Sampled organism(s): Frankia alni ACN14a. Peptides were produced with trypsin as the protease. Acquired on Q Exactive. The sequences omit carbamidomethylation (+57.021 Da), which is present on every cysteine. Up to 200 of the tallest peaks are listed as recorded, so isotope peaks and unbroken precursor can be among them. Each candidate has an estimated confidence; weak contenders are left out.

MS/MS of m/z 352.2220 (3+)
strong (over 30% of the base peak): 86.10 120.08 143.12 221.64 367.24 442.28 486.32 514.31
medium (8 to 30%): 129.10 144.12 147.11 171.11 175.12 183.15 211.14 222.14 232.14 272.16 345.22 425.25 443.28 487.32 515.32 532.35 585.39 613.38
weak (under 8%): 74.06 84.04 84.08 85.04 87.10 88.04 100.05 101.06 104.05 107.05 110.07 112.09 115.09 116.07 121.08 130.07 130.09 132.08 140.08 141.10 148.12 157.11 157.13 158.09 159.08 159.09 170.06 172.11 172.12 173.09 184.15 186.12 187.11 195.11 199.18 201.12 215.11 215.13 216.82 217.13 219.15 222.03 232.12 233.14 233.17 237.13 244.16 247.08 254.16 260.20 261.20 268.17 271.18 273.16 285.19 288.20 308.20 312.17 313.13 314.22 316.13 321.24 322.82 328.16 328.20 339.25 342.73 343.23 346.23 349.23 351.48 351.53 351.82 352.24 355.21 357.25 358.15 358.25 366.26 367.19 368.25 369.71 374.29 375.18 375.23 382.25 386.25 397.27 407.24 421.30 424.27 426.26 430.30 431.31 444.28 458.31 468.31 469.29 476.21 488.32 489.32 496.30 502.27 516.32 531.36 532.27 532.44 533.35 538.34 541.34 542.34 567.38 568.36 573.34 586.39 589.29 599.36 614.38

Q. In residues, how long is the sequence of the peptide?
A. It has 9 residues.

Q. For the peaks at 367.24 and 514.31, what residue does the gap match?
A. The two peaks differ by 147.07; this matches phenylalanine (F), residue mass 147.07.

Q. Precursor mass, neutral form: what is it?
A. With 1.00728 as the proton mass, (m/z − 1.00728) × 3 = 1053.644 Da.

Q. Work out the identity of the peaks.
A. 175.12 y(1), 232.14 y(2), 345.22 y(3), 442.28 y(4), 221.64 y(4)^2, 541.34 y(5), 271.18 y(5)^2, 254.16 b(2), 367.24 b(3), 514.31 b(4), 613.38 b(5), 157.11 y(1)-H2O, 158.09 y(1)-NH3, 215.11 y(2)-NH3, 328.20 y(3)-NH3, 424.27 y(4)-H2O, 425.25 y(4)-NH3, 237.13 b(2)-NH3, 349.23 b(3)-H2O, 496.30 b(4)-H2O, 339.25 a(3), 486.32 a(4), 585.39 a(5), 143.12 internal IG-CO, 171.11 internal IG, 183.15 internal PI-CO, 211.14 internal PI, 268.17 internal PIG, 86.10 immonium L/I, 112.09 immonium R-NH3, 120.08 immonium F, 87.10 immonium L/I iso1, 121.08 immonium F iso1, 144.12 internal IG-CO iso1, 172.12 internal IG iso1, 184.15 internal PI-CO iso1, 222.14 y(4)^2 iso1, 233.14 y(2) iso1, 346.23 y(3) iso1, 368.25 b(3) iso1, 426.26 y(4)-NH3 iso1, 443.28 y(4) iso1, 444.28 y(4) iso2, 487.32 a(4) iso1, 488.32 a(4) iso2, 515.32 b(4) iso1, 516.32 b(4) iso2, 542.34 y(5) iso1, 586.39 a(5) iso1, 614.38 b(5) iso1

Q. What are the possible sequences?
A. RPIFVPIGR
Probability: 0.99

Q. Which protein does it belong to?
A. Magnesium (Mg2+) transporter (FRAAL6070, Q0RCY0), residues 48 to 56.

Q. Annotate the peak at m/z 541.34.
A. The annotation at m/z 541.34 is y(5), which stands for the last 5 residues (VPIGR), charge 1+.

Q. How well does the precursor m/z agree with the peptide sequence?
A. The expected m/z is 352.2222, making the error -0.5 ppm.

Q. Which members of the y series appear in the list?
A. y1, y2, y3, y4 and y5.